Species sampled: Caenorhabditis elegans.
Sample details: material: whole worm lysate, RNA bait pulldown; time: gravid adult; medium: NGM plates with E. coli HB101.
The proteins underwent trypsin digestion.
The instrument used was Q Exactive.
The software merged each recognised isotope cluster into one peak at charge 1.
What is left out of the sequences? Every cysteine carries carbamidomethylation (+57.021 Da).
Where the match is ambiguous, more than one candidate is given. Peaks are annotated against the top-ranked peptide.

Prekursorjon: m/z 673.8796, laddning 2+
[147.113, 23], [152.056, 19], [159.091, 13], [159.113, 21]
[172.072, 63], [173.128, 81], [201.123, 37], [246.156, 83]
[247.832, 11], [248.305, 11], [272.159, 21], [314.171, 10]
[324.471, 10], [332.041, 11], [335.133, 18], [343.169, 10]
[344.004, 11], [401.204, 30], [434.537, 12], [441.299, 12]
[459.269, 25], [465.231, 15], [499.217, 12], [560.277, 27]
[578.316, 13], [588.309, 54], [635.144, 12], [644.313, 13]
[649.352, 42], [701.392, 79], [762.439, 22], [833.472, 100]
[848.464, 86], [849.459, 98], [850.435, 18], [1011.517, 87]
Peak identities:
147.11,y1
465.23,y5
578.32,y6
649.35,y7
762.44,y8
833.47,y9
201.12,b2
272.16,b3
401.20,b4
173.13,a2
314.17,int. LAE
Leading candidate: SLAEIALAIGSSSK
Estimated confidence: 99%
Other candidates: none
Elemental formula: C58H103N15O21; Monoisotopic mass: 1345.7453 Da; Precursor error: -0.5 ppm; Matched intensity: 33%; Cleavages seen: 9 of 13; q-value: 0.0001; Measured neutral mass: 1345.745 Da